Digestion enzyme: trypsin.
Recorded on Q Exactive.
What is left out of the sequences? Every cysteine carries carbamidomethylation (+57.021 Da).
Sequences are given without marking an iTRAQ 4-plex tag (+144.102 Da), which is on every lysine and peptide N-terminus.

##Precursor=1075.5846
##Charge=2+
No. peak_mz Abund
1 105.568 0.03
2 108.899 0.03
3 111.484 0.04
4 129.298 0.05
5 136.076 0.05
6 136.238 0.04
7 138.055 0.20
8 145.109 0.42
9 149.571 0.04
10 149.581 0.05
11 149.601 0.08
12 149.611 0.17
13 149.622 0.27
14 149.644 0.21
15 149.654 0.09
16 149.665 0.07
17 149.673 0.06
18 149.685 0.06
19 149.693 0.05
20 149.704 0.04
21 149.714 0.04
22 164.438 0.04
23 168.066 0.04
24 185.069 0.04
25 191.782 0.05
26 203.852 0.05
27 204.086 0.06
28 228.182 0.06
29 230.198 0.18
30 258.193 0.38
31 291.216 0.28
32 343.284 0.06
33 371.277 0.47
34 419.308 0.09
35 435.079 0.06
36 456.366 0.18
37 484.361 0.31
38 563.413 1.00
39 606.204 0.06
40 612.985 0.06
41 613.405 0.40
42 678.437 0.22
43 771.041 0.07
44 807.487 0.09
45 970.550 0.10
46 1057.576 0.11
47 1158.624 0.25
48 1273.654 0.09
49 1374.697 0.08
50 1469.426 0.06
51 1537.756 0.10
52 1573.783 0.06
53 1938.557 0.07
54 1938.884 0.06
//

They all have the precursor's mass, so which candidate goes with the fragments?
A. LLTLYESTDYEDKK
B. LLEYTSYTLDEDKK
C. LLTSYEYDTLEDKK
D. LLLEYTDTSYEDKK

D, i.e. LLLEYTDTSYEDKK. Totals of matched b and y ions: 8 for A, 6 for B, 6 for C and 14 for D.

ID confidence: almost certain, 99%
Identified fragments: 136.076 [Y immonium]; 145.109 [tag ion]; 230.198 [a1]; 258.193 [b1]; 291.216 [y1]; 343.284 [a2]; 371.277 [b2]; 456.366 [a3]; 484.361 [b3]; 563.413 [y2]; 613.405 [b4]; 678.437 [y3]; 807.487 [y4]; 970.550 [y5]; 1057.576 [y6]; 1158.624 [y7]; 1273.654 [y8]; 1374.697 [y9]; 1537.756 [y10]